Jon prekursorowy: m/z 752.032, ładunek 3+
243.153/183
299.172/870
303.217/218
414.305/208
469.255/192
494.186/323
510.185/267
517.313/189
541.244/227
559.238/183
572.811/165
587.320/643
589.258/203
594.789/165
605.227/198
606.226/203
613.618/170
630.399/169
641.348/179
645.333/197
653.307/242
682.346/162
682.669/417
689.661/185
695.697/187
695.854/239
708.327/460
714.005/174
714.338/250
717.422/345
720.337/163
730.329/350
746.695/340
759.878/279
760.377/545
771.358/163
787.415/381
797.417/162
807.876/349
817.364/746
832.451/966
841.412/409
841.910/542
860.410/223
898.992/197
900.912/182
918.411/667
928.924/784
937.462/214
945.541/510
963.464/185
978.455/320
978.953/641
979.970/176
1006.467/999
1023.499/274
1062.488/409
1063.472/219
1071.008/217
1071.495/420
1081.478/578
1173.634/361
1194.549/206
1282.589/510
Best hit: LGQVGGQFWSIYTSC[Propionamide]SHQGK
Confidence in the match: likely, 70%
Close rivals: none
Explained peaks:
- 469.255: y4
- 730.329: y6
- 817.364: y7
- 918.411: y8
- 1081.478: y9
- 541.244: y9²⁺
- 1194.549: y10
- 807.876: y13²⁺
- 928.924: y16²⁺
- 978.455: y17²⁺
- 1071.008: y19²⁺
- 714.338: y19³⁺
- 299.172: b3
- 787.415: b8
- 1063.472: y9-H2O
- 589.258: y10-NH3²⁺
- 1062.488: y19-NH3²⁺
- 978.953: y17²⁺+i

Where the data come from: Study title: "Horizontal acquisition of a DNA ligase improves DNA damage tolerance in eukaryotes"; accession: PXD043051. The specimen is from Adineta vaga. Recorded for this sample: material: whole animal soluble protein extract. The protease used was trypsin. Measurements were performed with timsTOF Pro as the instrument.